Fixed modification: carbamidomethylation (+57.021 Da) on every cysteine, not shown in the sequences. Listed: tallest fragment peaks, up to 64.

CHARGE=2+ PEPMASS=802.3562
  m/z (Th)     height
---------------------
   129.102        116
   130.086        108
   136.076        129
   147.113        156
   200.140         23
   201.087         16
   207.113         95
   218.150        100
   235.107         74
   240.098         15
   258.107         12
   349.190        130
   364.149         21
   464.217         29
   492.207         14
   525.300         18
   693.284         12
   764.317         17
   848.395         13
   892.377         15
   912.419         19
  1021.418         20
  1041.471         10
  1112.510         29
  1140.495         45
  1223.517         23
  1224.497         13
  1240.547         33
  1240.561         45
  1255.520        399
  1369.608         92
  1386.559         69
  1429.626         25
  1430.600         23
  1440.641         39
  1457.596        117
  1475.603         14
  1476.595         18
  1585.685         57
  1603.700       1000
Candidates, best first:
  YAEQAERYEDMAK (0.99)
Modifications: none
Calculated mass: 1602.6984 Da
Precursor mass error: -0.4 ppm
Matched intensity: 91%
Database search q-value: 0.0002
Assigned peaks: 1603.70 -> parent | 1255.52 -> b10 | 147.11 -> y1 | 349.19 -> y3 | 136.08 -> imm Y | 1457.60 -> b12 | 129.10 -> y1-H2O | 130.09 -> y1-NH3 | 218.15 -> y2 | 207.11 -> a2 | 1369.61 -> y11 | 235.11 -> b2 | 1386.56 -> b11 | 1140.50 -> b9 | 1240.56 -> y10 | 1440.64 -> y12 | 464.22 -> y4 | 1112.51 -> y9 | 200.14 -> y2-H2O | 364.15 -> b3 | 912.42 -> y7 | 201.09 -> internal AE | 240.10 -> internal EQ-H2O | 492.21 -> b4 | 848.40 -> b7 | 258.11 -> internal EQ | 1041.47 -> y8

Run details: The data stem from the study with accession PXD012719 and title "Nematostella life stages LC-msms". Sample species: Nematostella vectensis. The study compares proteomes, especially toxin abundances, across life stages of the sea anemone Nematostella vectensis. Unfertilized eggs (4 replicates) were re-run separately from other stages to avoid carry-over of abundant adult toxins, and one adult female sample was re-run for comparability with the earlier dataset. Peptides were generated by digestion with trypsin. MS used: Q Exactive. The software merged each recognised isotope cluster into one peak at charge 1.